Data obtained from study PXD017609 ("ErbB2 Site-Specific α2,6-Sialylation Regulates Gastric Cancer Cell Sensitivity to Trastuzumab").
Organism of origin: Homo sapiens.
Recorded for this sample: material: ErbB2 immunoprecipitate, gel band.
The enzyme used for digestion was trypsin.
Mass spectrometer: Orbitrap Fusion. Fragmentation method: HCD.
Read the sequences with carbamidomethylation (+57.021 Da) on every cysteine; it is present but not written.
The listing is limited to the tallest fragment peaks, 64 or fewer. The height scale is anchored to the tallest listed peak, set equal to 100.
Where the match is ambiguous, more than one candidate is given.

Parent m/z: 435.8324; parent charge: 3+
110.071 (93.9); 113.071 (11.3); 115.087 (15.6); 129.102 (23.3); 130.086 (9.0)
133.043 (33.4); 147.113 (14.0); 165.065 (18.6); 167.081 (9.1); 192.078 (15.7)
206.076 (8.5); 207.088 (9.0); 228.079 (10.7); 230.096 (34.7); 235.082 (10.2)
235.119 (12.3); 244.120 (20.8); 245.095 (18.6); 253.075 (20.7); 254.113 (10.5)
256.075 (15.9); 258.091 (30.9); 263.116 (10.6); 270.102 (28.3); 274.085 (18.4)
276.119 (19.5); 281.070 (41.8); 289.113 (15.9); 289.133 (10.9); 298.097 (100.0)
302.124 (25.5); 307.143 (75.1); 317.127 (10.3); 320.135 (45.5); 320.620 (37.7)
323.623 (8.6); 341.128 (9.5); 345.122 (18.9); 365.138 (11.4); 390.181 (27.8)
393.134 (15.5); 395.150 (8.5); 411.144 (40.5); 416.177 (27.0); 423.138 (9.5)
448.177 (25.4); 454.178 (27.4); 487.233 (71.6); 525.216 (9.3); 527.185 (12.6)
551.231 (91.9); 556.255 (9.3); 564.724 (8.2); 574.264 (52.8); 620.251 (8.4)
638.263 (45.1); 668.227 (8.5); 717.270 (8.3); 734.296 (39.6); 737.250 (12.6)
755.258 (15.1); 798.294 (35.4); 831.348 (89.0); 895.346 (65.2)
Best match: [Acetyl]-ACHPCSPM[Oxidation]CK (very likely)
Modified residues: acetylation on the N-terminus and oxidation on M8 | Elemental formula: C50H80N16O17S4 | Calculated mass: 1304.4770 Da | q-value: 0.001 | Observed mass: 1304.475 Da | Order not shown by the fragments: A1-C2
Labelled peaks: 147.11 -> y1, 307.14 -> y2, 454.18 -> y3, 551.23 -> y4, 276.12 -> y4++, 638.26 -> y5, 798.29 -> y6, 895.35 -> y7, 448.18 -> y7++, 274.09 -> b2, 411.14 -> b3, 206.08 -> b3++, 668.23 -> b5, 755.26 -> b6, 129.10 -> y1-H2O, 130.09 -> y1-NH3, 289.13 -> y2-H2O, 390.18 -> y3-CH4SO, 487.23 -> y4-CH4SO, 244.12 -> y4-CH4SO++, 574.26 -> y5-CH4SO, 620.25 -> y5-H2O, 734.30 -> y6-CH4SO, 831.35 -> y7-CH4SO, 416.18 -> y7-CH4SO++, 256.08 -> b2-H2O, 393.13 -> b3-H2O, 737.25 -> b6-H2O, 345.12 -> int PCS, 395.15 -> int CHP, 110.07 -> immonium H, 133.04 -> immonium C(cam)